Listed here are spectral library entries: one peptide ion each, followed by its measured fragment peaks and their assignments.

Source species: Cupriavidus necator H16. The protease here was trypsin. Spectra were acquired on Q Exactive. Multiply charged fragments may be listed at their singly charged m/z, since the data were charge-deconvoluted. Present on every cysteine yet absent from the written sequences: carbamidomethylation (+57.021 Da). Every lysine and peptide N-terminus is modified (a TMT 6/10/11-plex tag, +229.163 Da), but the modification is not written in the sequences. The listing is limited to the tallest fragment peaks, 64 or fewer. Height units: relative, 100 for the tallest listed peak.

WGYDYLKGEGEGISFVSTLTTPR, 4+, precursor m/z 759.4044
101.072 ... 5
102.056 ... 10 immonium E
110.072 ... 10
120.082 ... 100 immonium F
136.077 ... 19 immonium Y
143.119 ... 12 int. GI-CO
159.092 ... 12 immonium W
169.134 ... 5
171.114 ... 7 int. GI
173.151 ... 6
175.120 ... 25 y1
185.094 ... 5
187.072 ... 9 int. GE
197.130 ... 6 int. TL-H2O
207.114 ... 11 int. SF-CO
215.141 ... 6 int. TL
227.104 ... 11
230.171 ... 55 tag ion
235.109 ... 7 int. SF
244.094 ... 9 int. GEG
255.147 ... 15 y2-NH3
272.174 ... 10 y2
284.163 ... 5
299.062 ... 17
326.173 ... 12
355.071 ... 6
358.231 ... 8
359.028 ... 14
376.278 ... 32
397.210 ... 6
471.316 ... 14
474.269 ... 22 y4
536.309 ... 5
587.352 ... 16 y5
655.401 ... 7
688.400 ... 13 y6
739.409 ... 5
752.367 ... 7
754.467 ... 13
771.923 ... 7
775.434 ... 55 y7
787.421 ... 6
825.508 ... 16
874.500 ... 16 y8
879.957 ... 10
909.419 ... 6
914.424 ... 14 b5
1108.600 ... 14 y10
1384.773 ... 51 b7
1441.792 ... 23 b8
1500.713 ... 22
1518.856 ... 36
1570.840 ... 29 b9
1627.853 ... 15 b10
1756.900 ... 21 b11
1813.922 ... 71 b12
1899.004 ... 15 a13
1927.001 ... 18 b13
1996.025 ... 54 b14-H2O
2014.042 ... 24 b14
2134.107 ... 11
2143.103 ... 7 b15-H2O
2275.145 ... 6
2694.513 ... 14
Est. probability: 99%